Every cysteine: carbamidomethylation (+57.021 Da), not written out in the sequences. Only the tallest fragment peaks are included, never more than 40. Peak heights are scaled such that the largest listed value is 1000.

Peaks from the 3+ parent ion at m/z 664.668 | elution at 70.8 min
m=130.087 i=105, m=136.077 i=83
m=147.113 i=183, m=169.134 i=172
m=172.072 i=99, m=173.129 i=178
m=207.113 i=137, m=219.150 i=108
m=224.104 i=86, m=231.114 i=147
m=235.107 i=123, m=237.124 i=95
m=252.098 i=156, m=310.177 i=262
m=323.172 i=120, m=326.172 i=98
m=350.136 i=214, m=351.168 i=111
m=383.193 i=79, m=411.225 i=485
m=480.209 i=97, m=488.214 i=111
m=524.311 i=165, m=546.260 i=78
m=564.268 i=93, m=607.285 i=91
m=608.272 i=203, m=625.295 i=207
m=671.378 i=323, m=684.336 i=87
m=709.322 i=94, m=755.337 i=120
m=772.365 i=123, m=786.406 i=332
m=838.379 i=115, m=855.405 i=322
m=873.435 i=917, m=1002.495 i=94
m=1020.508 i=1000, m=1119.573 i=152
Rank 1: NGPVEGAFTVFSDFLTYK, probability 99%
PTMs: none | Elemental formula: C94H134N20O28 | Theoretical neutral mass: 1990.9676 Da | Backbone bonds with an ion: 12 of 17 | Neutral mass: 1990.982 Da | Stretches of unproven order: N1-G2, P3-A7
Interpreted peaks: 147.113: y1 +K; 310.177: y2 +Y; 411.225: y3 +T; 524.311: y4 +L; 671.378: y5 +F; 786.406: y6 +D; 873.435: y7 +S; 1020.508: y8 +F; 1119.573: y9 +V; 172.072: b2 +NG; 625.295: b7; 772.365: b8 +F; 130.087: y1-NH3; 1002.495: y8-H2O; 252.098: b3-NH3; 351.168: b4-NH3; 480.209: b5-NH3; 607.285: b7-H2O; 608.272: b7-NH3; 755.337: b8-NH3; 855.405: b9-H2O; 207.113: int(FS-CO); 235.107: int(FS); 326.172: int(PVE); 350.136: int(FSD); 383.193: int(GPVE); 136.077: immonium Y

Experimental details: Sample: Mus musculus. Digestion enzyme: trypsin. Which instrument and fragmentation? Q Exactive and HCD.